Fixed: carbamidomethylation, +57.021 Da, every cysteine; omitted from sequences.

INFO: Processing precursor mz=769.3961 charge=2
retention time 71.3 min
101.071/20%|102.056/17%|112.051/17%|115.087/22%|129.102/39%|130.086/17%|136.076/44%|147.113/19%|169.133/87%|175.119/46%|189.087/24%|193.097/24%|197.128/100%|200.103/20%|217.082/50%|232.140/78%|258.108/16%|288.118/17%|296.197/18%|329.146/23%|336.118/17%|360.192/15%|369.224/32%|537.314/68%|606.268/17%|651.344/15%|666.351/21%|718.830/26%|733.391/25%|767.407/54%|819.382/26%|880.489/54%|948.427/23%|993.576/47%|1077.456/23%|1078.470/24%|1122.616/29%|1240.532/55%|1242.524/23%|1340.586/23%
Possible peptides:
1) SEAQELLTEPAPPR | 99%
Theoretical neutral mass: 1536.7784 Da; Error: -0.5 ppm; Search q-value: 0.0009; Measured neutral mass: 1536.778 Da; Stretches of unproven order: S1-E2, P10-A11
Annotation: 101.071 -> immonium Q | 102.056 -> immonium E | 175.119 -> y1 | 189.087 -> a2 | 217.082 -> b2 | 288.118 -> b3 | 329.146 -> int. EAQ | 369.224 -> y3 | 537.314 -> y5 | 666.351 -> y6 | 767.407 -> y7 | 880.489 -> y8 | 993.576 -> y9 | 1122.616 -> y10

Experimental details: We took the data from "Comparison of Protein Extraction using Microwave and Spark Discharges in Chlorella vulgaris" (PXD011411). The sample was sourced from Chlorella vulgaris. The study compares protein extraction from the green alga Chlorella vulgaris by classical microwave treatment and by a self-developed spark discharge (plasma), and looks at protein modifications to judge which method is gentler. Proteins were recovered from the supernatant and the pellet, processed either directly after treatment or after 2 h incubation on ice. Conditions of this sample: material: whole cells; treatment: spark discharge; extract: pellet; time: directly processed. Proteins were digested with trypsin. Acquisition details: instrument Q Exactive, fragmentation HCD.